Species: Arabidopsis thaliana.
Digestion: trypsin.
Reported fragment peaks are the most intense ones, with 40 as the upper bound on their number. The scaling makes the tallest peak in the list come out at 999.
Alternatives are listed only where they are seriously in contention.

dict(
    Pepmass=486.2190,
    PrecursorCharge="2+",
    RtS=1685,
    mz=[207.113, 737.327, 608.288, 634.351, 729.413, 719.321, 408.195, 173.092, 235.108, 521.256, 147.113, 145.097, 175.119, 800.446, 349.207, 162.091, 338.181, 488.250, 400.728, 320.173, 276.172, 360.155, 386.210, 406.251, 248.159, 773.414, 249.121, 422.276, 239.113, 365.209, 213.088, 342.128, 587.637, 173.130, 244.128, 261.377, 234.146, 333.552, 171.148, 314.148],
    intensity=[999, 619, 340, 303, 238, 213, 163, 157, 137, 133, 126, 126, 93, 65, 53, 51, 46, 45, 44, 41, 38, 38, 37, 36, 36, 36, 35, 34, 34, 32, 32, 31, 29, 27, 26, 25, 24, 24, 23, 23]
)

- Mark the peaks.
  y1: 147.113
y2: 248.159
y3: 349.207
y5: 521.256
y6: 608.288
y7: 737.327
b2: 235.108
y7-H2O: 719.321
a2: 207.113

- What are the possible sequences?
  {"SFESGDTTK": 0.99}

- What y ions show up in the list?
  y1, y2, y3, y5, y6 and y7.

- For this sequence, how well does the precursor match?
  The expected m/z is 486.2195, making the error -0.9 ppm.

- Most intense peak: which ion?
  m/z 207.113 is identified as a2, representing the first 2 residues (SF), charge 1+, minus CO.